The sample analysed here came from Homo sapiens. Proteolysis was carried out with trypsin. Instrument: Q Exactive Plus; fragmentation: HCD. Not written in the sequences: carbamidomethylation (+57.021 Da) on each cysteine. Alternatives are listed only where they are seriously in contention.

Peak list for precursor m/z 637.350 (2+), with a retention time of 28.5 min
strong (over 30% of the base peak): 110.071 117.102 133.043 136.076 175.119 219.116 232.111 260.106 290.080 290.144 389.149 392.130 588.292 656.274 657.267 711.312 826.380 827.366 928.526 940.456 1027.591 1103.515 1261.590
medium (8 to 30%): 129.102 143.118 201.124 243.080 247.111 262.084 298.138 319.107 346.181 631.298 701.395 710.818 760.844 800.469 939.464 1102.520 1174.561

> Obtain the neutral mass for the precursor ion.
1272.685 Da, found by subtracting 1.00728 from the m/z and multiplying the difference by 2.

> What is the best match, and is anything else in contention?
M(+15.99)VVQVVIGEQR
Conf.: 99%

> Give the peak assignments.
y1 at 175.119, a2 at 219.116, b2 at 247.111, b3 at 346.181, y6 at 701.395, y7 at 800.469, y8 at 928.526, y9 at 1027.591

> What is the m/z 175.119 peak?
m/z 175.119 is assigned as y1, that is, the last residue (R), charge 1+.